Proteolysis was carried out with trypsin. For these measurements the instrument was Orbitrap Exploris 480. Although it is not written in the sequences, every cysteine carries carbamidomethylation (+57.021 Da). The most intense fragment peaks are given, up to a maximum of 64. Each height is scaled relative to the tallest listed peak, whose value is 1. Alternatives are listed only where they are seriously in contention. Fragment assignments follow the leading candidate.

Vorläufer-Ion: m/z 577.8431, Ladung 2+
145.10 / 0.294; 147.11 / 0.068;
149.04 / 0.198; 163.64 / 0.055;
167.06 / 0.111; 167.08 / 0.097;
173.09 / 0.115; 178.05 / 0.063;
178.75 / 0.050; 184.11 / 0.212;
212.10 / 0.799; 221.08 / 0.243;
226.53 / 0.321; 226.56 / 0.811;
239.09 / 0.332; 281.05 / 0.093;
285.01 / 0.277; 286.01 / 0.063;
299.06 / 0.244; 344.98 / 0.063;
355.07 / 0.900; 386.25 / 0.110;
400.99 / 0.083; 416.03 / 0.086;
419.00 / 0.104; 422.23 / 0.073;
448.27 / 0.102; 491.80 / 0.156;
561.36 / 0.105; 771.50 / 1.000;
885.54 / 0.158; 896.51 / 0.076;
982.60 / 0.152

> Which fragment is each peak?
  147.11 y1 +K
  448.27 y4 +STL
  561.36 y5 +I
  771.50 y7 +PI
  386.25 y7++
  885.54 y8 +N
  982.60 y9 +P
  491.80 y9++
  173.09 b2 +TA
  145.10 a2

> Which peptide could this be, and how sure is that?
1) TAPNPIISTLK, probability 0.99

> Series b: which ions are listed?
b2.

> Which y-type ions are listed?
y1, y4, y5, y7, y8 and y9.

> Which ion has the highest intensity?
Peak m/z 771.50 -> y7: the last 7 residues (PIISTLK), charge 1+.

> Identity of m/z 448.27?
m/z 448.27 = y4; the last 4 residues (STLK), charge 1+.